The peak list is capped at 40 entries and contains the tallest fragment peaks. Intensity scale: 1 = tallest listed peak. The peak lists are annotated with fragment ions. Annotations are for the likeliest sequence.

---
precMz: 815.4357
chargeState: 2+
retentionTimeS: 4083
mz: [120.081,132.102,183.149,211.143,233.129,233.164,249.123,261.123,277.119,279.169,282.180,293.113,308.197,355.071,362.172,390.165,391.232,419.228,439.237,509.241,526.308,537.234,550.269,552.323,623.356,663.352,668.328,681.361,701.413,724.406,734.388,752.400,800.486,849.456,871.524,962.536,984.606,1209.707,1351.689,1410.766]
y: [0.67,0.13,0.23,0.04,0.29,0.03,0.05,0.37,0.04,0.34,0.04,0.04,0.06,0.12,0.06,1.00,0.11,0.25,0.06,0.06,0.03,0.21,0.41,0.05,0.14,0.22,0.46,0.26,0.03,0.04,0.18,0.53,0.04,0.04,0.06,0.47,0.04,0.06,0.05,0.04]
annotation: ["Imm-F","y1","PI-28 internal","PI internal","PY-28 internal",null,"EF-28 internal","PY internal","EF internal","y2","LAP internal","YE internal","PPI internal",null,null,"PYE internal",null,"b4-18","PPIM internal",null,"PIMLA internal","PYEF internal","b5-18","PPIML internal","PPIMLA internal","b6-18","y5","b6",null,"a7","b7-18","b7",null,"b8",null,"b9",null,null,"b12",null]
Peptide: EPPIMLAPIPYEFI (prob. 0.90)
Modified residues: none
Chemical formula: C80H120N14O20S
Theoretical neutral mass: 1628.8524 Da
Share of listed intensity explained: 91%
Bonds covered: 6 of 13
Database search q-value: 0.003
Taxon: Nezara viridula
Peptide ends: one end was not made by the enzyme

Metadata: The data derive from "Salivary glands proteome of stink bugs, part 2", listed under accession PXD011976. Source organism: Nezara viridula. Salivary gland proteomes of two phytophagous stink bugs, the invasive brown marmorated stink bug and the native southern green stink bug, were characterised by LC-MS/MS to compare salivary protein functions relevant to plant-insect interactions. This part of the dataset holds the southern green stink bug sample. Recorded for this sample: material: salivary glands; sex and stage: mature female; extract: soluble protein extract, trypsin digest. The digesting enzyme was trypsin. Recorded on Q Exactive Plus.